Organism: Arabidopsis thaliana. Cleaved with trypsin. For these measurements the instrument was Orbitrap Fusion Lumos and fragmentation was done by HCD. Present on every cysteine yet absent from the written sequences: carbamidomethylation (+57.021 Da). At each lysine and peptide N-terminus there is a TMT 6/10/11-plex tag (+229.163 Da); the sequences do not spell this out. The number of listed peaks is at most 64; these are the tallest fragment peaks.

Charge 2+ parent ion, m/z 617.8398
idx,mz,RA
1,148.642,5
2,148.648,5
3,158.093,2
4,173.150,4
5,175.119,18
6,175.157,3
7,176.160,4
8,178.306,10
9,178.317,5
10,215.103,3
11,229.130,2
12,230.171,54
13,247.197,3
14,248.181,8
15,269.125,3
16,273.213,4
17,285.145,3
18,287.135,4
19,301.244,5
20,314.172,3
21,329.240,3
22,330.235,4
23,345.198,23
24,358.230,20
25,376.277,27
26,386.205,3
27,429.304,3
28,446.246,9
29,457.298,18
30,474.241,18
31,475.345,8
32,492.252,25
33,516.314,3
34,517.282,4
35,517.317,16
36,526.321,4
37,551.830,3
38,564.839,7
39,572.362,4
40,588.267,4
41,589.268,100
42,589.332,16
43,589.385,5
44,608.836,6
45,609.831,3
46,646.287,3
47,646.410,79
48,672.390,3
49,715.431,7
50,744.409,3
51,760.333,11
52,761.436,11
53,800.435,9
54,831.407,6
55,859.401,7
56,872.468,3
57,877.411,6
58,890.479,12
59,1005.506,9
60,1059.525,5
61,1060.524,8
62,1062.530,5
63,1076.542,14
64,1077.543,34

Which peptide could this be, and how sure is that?
DEN(+0.98)GNVK
Conf.: confident

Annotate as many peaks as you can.
230.171,intact tag
345.198,b1
376.277,y1
446.246,a2
474.241,b2
475.345,y2
572.362,y3-NH3
589.268,b3
589.385,y3
608.836,precursor-H2O^2
646.287,b4
646.410,y4
744.409,y5-NH3
760.333,b5
761.436,y5
831.407,a6
859.401,b6
872.468,y6-H2O
890.479,y6

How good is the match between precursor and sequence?
By calculation the m/z is 617.8376, which means an error of +3.5 ppm.